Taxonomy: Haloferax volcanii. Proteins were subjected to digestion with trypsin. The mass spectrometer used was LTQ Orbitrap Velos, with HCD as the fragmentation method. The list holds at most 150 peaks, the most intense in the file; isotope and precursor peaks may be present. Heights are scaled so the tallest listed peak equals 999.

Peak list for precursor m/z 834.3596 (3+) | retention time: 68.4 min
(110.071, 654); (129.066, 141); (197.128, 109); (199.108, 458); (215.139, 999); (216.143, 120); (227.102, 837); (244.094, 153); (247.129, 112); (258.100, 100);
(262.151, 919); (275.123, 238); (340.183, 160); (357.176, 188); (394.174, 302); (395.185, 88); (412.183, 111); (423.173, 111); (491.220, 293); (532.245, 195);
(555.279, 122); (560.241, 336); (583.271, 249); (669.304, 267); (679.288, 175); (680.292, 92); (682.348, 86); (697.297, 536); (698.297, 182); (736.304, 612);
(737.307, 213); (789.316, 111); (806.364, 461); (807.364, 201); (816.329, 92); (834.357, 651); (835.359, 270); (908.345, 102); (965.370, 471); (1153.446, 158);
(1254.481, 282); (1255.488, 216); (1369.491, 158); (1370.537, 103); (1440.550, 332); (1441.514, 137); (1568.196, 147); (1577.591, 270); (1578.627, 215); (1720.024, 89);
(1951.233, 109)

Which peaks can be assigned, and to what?
y2 +SR at 262.151 | y5 +GGD at 491.220 | y7 +GM at 679.288 | y8 +G at 736.304 | y10 +GD at 908.345 | y11 +G at 965.370 | y13 +GM at 1153.446 | y14 +T at 1254.481 | y15 +D at 1369.491 | y16 +A at 1440.550 | y17 +H at 1577.591 | y17^2+ at 789.316 | b3 +EIP at 340.183 | a2 at 215.139 | p^3+ at 834.357 | int(PE-28) at 199.108 | int(PE) at 227.102 | int(NE) at 244.094 | int(EIN) at 357.176 | int(PEINE) at 583.271 | Imm-H at 110.071 | a2 M+1 at 216.143 | y7 M+1 at 680.292 | y8 M+1 at 737.307 | y14 M+1 at 1255.488

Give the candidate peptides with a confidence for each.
{"EIPEINEVHADTGMGGDGGMGGDSR": "firm"}

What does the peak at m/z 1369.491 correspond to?
For m/z 1369.491, the assignment is y15: the last 15 residues (DTGMGGDGGMGGDSR), charge 1+.

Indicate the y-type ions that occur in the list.
y2, y5, y7, y8, y10, y11, y13, y14, y15, y16 and y17.

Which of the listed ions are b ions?
b3.